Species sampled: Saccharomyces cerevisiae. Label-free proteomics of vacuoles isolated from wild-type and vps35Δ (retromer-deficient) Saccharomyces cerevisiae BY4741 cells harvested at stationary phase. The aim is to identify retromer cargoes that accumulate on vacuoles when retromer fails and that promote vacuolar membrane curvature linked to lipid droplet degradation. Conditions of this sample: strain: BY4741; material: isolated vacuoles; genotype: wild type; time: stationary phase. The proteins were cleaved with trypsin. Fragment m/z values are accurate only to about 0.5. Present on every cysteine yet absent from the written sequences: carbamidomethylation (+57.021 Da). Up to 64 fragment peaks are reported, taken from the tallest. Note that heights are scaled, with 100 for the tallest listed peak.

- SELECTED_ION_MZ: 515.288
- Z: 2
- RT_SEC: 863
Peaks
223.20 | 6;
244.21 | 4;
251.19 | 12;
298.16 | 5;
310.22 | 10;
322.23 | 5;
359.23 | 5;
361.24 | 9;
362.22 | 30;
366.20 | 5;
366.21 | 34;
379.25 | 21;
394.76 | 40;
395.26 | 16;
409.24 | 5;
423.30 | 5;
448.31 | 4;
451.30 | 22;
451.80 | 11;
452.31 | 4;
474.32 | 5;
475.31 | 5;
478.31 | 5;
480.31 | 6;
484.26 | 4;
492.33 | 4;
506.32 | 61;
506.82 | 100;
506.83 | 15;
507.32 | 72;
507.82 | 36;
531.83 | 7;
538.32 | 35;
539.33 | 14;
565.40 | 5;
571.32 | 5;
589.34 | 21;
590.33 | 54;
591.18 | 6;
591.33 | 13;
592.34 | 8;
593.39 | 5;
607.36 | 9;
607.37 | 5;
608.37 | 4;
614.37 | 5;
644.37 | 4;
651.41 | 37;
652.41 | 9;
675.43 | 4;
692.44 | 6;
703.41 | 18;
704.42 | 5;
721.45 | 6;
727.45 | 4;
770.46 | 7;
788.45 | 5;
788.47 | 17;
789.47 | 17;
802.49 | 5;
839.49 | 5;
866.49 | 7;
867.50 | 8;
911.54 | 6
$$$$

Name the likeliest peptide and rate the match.
QLHIDLYK (99%)

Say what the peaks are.
310.22: y2, 361.24: b3-H2O, 362.22: b3-NH3, 379.25: b3, 394.76: y6(2+), 423.30: y3, 451.30: y7(2+), 474.32: b4-H2O, 492.33: b4, 506.32: prec-H2O(2+), 538.32: y4, 539.33: y4 M+1, 589.34: b5-H2O, 590.33: b5-NH3, 591.18: b5-NH3 M+1, 607.36: b5, 651.41: y5, 652.41: y5 M+1, 692.44: a6, 703.41: b6-NH3, 704.42: b6-NH3 M+1, 770.46: y6-H2O, 788.47: y6, 866.49: b7-NH3

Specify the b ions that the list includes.
b3, b4 and b5.